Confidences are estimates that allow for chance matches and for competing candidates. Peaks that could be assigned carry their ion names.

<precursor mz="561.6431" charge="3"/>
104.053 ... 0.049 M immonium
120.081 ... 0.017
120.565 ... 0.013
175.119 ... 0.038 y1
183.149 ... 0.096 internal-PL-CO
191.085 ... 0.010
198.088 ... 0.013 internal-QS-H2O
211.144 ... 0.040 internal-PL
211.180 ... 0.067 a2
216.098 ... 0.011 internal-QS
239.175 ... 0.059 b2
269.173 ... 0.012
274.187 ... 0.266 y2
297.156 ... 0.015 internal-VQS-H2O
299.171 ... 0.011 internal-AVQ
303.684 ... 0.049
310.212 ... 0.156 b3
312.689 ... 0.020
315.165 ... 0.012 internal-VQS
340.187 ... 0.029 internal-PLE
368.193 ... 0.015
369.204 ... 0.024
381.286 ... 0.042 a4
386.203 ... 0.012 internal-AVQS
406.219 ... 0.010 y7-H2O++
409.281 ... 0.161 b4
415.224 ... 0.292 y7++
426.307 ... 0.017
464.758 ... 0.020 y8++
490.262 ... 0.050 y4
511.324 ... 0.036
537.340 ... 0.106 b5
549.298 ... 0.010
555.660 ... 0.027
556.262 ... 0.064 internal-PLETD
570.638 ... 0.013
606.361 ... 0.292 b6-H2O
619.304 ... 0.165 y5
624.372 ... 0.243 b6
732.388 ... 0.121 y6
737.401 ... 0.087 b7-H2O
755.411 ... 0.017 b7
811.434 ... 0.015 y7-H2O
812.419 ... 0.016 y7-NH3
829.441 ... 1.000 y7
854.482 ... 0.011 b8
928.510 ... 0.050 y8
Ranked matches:
1. (+26)-LVAVQSMVPLETDVR - 90%
Modifications: an acetaldehyde adduct on the N-terminus
Monoisotopic mass: 1681.9073 Da
Error: +0.1 ppm
Explained intensity: 93%
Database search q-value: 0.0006
Protein: Condensin complex subunit capg-1 (capg-1, G5EFJ4)
Position in protein: 292-306
Residues whose order the peaks leave open: L1-V2, T12-D13

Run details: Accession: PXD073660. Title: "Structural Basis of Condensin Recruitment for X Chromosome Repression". Derived from Caenorhabditis elegans. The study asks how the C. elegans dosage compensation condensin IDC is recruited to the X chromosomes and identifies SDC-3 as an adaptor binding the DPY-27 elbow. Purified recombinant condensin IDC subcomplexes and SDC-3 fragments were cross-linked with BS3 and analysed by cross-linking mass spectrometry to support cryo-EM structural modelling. Experimental condition: treatment: BS3 cross-linking; dose: 0.5 mM BS3; extract: in-gel trypsin digest of cross-linked bands. The protein sample was treated with trypsin for digestion. Instrument used: Orbitrap Ascend.